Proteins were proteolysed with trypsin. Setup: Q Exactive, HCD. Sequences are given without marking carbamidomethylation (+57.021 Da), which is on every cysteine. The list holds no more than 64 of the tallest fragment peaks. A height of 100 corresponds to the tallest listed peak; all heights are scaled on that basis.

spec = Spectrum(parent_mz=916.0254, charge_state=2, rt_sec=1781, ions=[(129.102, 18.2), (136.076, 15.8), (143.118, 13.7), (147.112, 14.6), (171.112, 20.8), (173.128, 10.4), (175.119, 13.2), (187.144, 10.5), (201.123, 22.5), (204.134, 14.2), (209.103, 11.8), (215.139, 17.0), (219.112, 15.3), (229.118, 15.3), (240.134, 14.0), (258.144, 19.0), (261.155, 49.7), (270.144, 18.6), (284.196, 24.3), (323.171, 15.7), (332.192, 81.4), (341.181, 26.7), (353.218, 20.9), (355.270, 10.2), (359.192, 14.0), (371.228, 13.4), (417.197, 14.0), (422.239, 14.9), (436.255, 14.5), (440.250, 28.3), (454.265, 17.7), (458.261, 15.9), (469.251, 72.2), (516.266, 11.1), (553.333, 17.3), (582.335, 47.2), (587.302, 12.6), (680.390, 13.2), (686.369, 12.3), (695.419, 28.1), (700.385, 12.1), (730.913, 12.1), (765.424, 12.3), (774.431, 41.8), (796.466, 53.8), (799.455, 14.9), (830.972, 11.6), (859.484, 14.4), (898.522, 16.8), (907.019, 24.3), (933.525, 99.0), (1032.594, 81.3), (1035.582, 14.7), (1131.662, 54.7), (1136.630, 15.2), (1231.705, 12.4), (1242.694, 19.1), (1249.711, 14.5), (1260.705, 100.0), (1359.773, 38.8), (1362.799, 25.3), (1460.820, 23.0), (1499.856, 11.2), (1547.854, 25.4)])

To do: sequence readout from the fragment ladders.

The 2+ precursor ion, m/z 916.0254, has neutral mass 1830.036 Da.

For the y series, read from the C-terminus and start from water plus a proton (19.018):
y1 147.112: +128.094 = K
y2 204.134: +57.022 = G
y3 261.155: +57.021 = G
y4 332.192: +71.037 = A
y5 469.251: +137.059 = H
y6 582.335: +113.084 = L/I
y7 695.419: +113.084 = L/I
y8 796.466: +101.047 = T
y9 933.525: +137.059 = H
y10 1032.594: +99.069 = V
y11 1131.662: +99.068 = V
y12 1260.705: +129.043 = E
y13 1359.773: +99.068 = V
y14 1460.820: +101.047 = T
y15 1547.854: +87.034 = S
MH+ minus the last y ion: 283.19 = a gap that this step does not resolve

Reading the b ions from the N-terminus, with a proton (1.007) as the start:
b2 171.112: +170.105 = a gap that fits A + V, or G + L/I (order open)
b3 284.196: +113.084 = L/I
b4 371.228: +87.032 = S
b(n) 700.385: +329.157 = a gap that this step does not resolve
b(n) 799.455: +99.070 = V
b(n) 898.522: +99.067 = V
b(n) 1035.582: +137.060 = H
b(n) 1136.630: +101.048 = T
b(n) 1249.711: +113.081 = L/I
b(n) 1362.799: +113.088 = L/I
b(n) 1499.856: +137.057 = H

That gives [gap 170.105]LSTVEVVHTLLHAGGK; these steps do not settle the rest. I and L are not distinguished.

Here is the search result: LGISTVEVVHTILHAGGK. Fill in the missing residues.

- LG: calculated 170.106, observed 170.105
Its calculated mass is 1830.036 Da, and the precursor gives 1830.036.

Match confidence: very strong
Identified fragments: 129.10 y1-H2O; 143.12 a2; 147.11 y1; 171.11 b2; 173.13 int(IS-CO); 187.14 int(TI-CO); 201.12 int(IS); 204.13 y2; 209.10 int(HA); 215.14 int(TI); 229.12 int(VE); 240.13 int(GIS-H2O); 258.14 int(GIS); 261.16 y3; 284.20 b3; 332.19 y4; 353.22 b4-H2O; 359.19 int(GIST); 371.23 b4; 417.20 int(STVE); 454.27 b5-H2O; 458.26 y9-H2O²⁺; 469.25 y5; 553.33 b6-H2O; 582.34 y6; 680.39 y13²⁺; 695.42 y7; 700.39 b7; 730.91 y14²⁺; 765.42 y15-H2O²⁺; 774.43 y15²⁺; 796.47 y8; 799.46 b8; 830.97 y16²⁺; 859.48 y17²⁺; 898.52 b9; 907.02 precursor-H2O²⁺; 933.53 y9; 1032.59 y10; 1035.58 b10; 1131.66 y11; 1136.63 b11; 1231.71 b12-H2O; 1242.69 y12-H2O; 1249.71 b12; 1260.71 y12; 1359.77 y13; 1362.80 b13; 1460.82 y14; 1499.86 b14; 1547.85 y15